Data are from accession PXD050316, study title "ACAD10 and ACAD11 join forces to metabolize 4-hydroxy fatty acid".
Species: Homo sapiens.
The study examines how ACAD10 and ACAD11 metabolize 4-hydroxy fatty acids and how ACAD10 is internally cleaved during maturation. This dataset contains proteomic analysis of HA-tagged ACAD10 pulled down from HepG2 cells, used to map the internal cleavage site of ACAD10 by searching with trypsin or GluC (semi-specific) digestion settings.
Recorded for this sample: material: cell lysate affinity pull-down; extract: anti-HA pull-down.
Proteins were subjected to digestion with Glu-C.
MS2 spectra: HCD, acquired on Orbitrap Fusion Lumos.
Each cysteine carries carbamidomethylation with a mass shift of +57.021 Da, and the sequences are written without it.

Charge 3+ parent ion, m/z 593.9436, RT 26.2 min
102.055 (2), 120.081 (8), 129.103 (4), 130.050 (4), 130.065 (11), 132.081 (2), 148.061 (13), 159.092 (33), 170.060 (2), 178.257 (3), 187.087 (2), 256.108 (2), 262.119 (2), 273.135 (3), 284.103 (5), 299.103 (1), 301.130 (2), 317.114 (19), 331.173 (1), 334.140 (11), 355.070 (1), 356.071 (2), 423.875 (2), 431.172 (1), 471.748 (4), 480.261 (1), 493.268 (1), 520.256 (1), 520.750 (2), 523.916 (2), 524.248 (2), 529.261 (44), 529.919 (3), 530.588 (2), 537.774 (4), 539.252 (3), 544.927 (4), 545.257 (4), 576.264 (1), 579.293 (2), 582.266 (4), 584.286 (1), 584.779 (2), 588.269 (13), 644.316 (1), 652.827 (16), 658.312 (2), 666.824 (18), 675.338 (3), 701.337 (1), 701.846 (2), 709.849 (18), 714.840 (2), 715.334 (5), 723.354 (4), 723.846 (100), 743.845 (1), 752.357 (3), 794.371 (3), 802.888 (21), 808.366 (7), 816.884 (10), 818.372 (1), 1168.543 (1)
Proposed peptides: {"SSRGGVRGGQDQFNWE": 0.90}
PTMs: none
Molecular formula: C74H110N26O26
Calculated mass: 1778.8085 Da
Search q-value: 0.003
Source protein: Multiple myeloma tumor-associated protein 2 (MMTAG2, Q9BU76)
Species: Homo sapiens
Precursor neutral mass: 1778.809 Da
Cleavage: one end was not made by the enzyme
Residues the ladder does not order: S1-R3, G4-Q10, Q12-F13
Peaks accounted for: b14++ at 723.846 | b11++ at 529.261 | W immonium at 159.092 | b13++ at 666.824 | precursor-NH3+++ at 588.269 | y1+ at 148.061 | y2+ at 334.140 | b15++ at 816.884 | F immonium at 120.081 | b15-NH3++ at 808.366 | b14-NH3++ at 715.334 | y1-H2O+ at 130.050 | b10++ at 471.748 | internal NW-CO at 273.135 | y14-H2O++ at 794.371 | b11-NH3++ at 520.750 | b12-NH3++ at 584.779 | b13-NH3++ at 658.312 | E immonium at 102.055 | b14-H2O++ at 714.840 | internal FN at 262.119 | internal NW at 301.130 | b11-H2O++ at 520.256 | b12-H2O++ at 584.286 | b12-NH3+ at 1168.543 | b3+ at 331.173